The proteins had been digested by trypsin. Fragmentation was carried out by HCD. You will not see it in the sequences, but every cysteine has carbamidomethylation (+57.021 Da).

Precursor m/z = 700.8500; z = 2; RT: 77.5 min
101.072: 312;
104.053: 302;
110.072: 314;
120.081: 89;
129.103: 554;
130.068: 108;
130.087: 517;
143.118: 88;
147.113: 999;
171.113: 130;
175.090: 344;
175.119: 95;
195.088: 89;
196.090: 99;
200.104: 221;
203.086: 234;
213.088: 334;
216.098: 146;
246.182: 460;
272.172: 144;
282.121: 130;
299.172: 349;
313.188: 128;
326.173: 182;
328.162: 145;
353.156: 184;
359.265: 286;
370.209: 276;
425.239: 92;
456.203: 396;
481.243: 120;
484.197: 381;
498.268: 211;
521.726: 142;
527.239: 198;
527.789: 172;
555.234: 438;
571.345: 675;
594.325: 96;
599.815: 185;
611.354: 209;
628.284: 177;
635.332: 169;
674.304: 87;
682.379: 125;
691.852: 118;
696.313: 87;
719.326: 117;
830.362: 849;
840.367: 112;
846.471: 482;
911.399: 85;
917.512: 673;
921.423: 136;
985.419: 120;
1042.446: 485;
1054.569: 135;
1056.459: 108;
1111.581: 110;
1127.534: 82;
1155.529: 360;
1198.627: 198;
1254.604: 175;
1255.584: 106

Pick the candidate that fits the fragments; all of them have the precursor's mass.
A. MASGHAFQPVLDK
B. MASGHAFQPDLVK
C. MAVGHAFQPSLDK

MASGHAFQPDLVK, candidate B. Matched b and y ion counts: 15 for A, 20 for B and 6 for C.

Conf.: 0.99
Interpreted peaks: [(101.072, "immonium Q"), (104.053, "immonium M"), (110.072, "immonium H"), (120.081, "immonium F"), (129.103, "y1-H2O"), (130.087, "y1-NH3"), (147.113, "y1"), (175.090, "a2"), (195.088, "internal GH"), (203.086, "b2"), (213.088, "internal PD"), (216.098, "internal ASG"), (246.182, "y2"), (282.121, "internal SGH"), (326.173, "internal PDL"), (353.156, "internal ASGH"), (359.265, "y3"), (425.239, "internal PDLV"), (456.203, "a5"), (484.197, "b5"), (521.726, "b10++"), (527.239, "a6"), (527.789, "y9++"), (555.234, "b6"), (571.345, "y5"), (599.815, "y11++"), (635.332, "y12++"), (682.379, "y6-NH3"), (691.852, "p-H2O++"), (830.362, "b8"), (846.471, "y7"), (917.512, "y8"), (1042.446, "b10"), (1054.569, "y9"), (1111.581, "y10"), (1127.534, "a11"), (1155.529, "b11"), (1198.627, "y11"), (1254.604, "b12")]